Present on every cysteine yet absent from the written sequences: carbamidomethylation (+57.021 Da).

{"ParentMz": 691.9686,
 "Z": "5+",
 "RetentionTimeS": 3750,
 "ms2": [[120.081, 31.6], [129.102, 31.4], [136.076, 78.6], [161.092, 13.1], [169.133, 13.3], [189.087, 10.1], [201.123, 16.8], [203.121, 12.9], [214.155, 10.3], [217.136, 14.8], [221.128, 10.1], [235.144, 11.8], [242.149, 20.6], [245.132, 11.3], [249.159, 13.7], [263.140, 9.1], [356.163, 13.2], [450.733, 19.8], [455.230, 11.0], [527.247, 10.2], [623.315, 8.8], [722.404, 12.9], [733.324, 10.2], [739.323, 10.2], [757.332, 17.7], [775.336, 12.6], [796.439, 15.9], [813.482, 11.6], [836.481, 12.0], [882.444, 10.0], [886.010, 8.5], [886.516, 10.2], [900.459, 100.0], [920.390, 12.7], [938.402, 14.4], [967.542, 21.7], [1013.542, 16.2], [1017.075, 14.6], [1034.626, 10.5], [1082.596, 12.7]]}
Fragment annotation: 900.459 = y8, 450.733 = y8++, 1013.542 = y9 +I, 836.481 = y15++, 886.010 = y16++ +V, 967.542 = y17++ +Y, 1017.075 = y18++ +V, 1082.596 = y19++ +M, 189.087 = b2 +TS, 938.402 = b9, 129.102 = y1-H2O, 882.444 = y8-H2O, 527.247 = b6-H2O, 757.332 = b8-H2O, 920.390 = b9-H2O, 161.092 = a2, 201.123 = internal VT, 214.155 = internal LQ-CO, 217.136 = internal LM-CO, 235.144 = internal VY-CO, 242.149 = internal LQ, 245.132 = internal LM, 263.140 = internal VY, 623.315 = internal PSSHTL, 136.076 = imm Y, 886.516 = y16++ iso1
Peptide: TSGDLATEYLQLMVYVTKTSIKIPSSHTLMK
Est. probability: 90%
Runners-up: none
Formula: C154H255N37O48S2
Source protein: Tumor necrosis factor ligand superfamily member 11 (TNFSF11, O14788)
Protein positions: 227-257
Organism: Homo sapiens
Precursor neutral mass: 3454.807 Da
Order taken from the database: T1-S2, G3-Y9, L10-L12, T17-K22, P24-K31

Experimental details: Material from Homo sapiens was analysed. Acquired with HCD fragmentation.